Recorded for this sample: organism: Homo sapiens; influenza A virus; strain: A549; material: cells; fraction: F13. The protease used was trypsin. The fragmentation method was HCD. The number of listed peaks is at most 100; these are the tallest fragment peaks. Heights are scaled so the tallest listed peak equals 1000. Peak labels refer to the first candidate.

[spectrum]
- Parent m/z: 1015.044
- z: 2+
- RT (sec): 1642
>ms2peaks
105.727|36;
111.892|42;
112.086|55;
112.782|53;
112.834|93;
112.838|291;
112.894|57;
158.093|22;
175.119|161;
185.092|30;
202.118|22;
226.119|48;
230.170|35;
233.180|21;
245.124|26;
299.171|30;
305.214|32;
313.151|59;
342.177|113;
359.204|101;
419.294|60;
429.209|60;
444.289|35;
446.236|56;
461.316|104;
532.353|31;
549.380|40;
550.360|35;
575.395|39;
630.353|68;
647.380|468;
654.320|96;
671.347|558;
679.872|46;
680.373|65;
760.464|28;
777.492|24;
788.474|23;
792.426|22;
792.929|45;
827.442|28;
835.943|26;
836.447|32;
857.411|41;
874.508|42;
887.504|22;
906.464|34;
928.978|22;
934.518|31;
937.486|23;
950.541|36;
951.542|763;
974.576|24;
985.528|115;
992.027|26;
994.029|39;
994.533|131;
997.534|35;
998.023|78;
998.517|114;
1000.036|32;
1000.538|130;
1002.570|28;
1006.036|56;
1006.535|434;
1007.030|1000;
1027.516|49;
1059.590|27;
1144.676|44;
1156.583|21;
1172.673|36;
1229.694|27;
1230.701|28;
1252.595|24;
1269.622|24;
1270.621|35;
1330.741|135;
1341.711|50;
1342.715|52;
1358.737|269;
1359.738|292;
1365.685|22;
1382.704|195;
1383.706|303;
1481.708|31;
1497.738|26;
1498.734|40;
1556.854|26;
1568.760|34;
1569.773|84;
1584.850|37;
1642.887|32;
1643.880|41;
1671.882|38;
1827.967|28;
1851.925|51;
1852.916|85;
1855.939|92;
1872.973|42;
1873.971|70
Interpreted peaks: imm(R-NH3) 112.086, y1-NH3 158.093, y1 175.119, y2-NH3 245.124, QGI internal 299.171, whole tag 305.214, PQS internal 313.151, y3-NH3 342.177, y3 359.204, y8^2 429.209, y4 446.236, b1 461.316, b2 532.353, b3-NH3 630.353, b3 647.380, y6-NH3 654.320, y6 671.347, b10^2 679.872, b10^2+i 680.373, b4 760.464, b12^2 792.426, b13^2 835.943, b13^2+i 836.447, y8 857.411, b5 874.508, a6 974.576, b6 1002.570, precursor-H2O^2 1006.036, precursor-NH3^2 1006.535, precursor-NH3^2+i 1007.030, y10 1027.516, b7 1059.590, a8 1144.676, b8 1172.673, b9 1229.694, b9+i 1230.701, y12-NH3 1252.595, y12 1269.622, y12+i 1270.621, a10 1330.741, b10-NH3 1341.711, b10-NH3+i 1342.715, b10 1358.737, b10+i 1359.738, y13-NH3 1365.685, y13 1382.704, y13+i 1383.706, y14 1497.738, y14+i 1498.734, y15 1568.760
Possible peptides: {"[TMTpro]-RADLNQGIGEPQSPSR": "99%"}
PTMs: a TMTpro tag on the N-terminus
Matched intensity: 62%
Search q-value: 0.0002
Order not shown by the fragments: P11-Q12, P14-S15